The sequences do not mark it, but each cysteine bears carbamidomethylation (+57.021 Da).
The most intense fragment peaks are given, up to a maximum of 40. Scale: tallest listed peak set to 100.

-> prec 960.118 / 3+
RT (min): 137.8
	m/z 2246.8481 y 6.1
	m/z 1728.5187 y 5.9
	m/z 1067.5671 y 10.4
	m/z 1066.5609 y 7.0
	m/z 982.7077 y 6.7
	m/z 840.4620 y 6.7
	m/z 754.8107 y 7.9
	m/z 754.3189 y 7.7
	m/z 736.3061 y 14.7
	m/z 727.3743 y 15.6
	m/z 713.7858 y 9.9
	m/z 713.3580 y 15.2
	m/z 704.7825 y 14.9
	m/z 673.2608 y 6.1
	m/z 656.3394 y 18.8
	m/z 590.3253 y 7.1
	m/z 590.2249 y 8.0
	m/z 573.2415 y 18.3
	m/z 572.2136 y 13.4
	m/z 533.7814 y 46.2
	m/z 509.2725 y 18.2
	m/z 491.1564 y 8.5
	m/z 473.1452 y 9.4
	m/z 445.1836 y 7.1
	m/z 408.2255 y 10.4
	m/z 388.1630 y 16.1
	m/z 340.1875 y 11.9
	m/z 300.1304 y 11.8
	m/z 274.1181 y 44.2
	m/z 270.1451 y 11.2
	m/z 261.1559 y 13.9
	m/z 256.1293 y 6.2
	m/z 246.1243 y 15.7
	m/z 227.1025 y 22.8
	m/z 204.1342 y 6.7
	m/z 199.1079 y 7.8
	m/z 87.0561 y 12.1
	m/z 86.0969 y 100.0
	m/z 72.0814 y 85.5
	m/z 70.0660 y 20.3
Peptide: SWNGQYTVDCNTVSSLPELAFTFGGK [very high, 99%]
Matched intensity: 80%
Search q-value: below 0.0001
Taxon: Cryptococcus neoformans
Observed mass: 2877.332 Da
Peaks accounted for:
	m/z 2246.8481 y 6.1 assignment ?
	m/z 1728.5187 y 5.9 assignment ?
	m/z 1067.5671 y 10.4 assignment ?
	m/z 1066.5609 y 7.0 assignment y10
	m/z 982.7077 y 6.7 assignment ?
	m/z 840.4620 y 6.7 assignment y8
	m/z 754.8107 y 7.9 assignment ?
	m/z 754.3189 y 7.7 assignment ?
	m/z 736.3061 y 14.7 assignment b6
	m/z 727.3743 y 15.6 assignment y7
	m/z 713.7858 y 9.9 assignment ?
	m/z 713.3580 y 15.2 assignment ?
	m/z 704.7825 y 14.9 assignment ?
	m/z 673.2608 y 6.1 assignment ?
	m/z 656.3394 y 18.8 assignment y6
	m/z 590.3253 y 7.1 assignment y11^2
	m/z 590.2249 y 8.0 assignment ?
	m/z 573.2415 y 18.3 assignment b5
	m/z 572.2136 y 13.4 assignment ?
	m/z 533.7814 y 46.2 assignment y10^2
	m/z 509.2725 y 18.2 assignment y5
	m/z 491.1564 y 8.5 assignment internal-DCNT
	m/z 473.1452 y 9.4 assignment ?
	m/z 445.1836 y 7.1 assignment b4
	m/z 408.2255 y 10.4 assignment y4
	m/z 388.1630 y 16.1 assignment b3
	m/z 340.1875 y 11.9 assignment internal-LPE
	m/z 300.1304 y 11.8 assignment internal-NGQ
	m/z 274.1181 y 44.2 assignment b2
	m/z 270.1451 y 11.2 assignment ?
	m/z 261.1559 y 13.9 assignment y3
	m/z 256.1293 y 6.2 assignment ?
	m/z 246.1243 y 15.7 assignment a2
	m/z 227.1025 y 22.8 assignment internal-PE
	m/z 204.1342 y 6.7 assignment y2
	m/z 199.1079 y 7.8 assignment internal-PE-CO
	m/z 87.0561 y 12.1 assignment immonium N
	m/z 86.0969 y 100.0 assignment immonium L/I
	m/z 72.0814 y 85.5 assignment immonium V
	m/z 70.0660 y 20.3 assignment immonium P

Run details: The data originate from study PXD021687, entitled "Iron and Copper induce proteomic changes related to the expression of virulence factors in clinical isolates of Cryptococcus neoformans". Taxonomy: Cryptococcus neoformans VNI. Protein digestion was performed with trypsin. These spectra were measured on Q Exactive HF.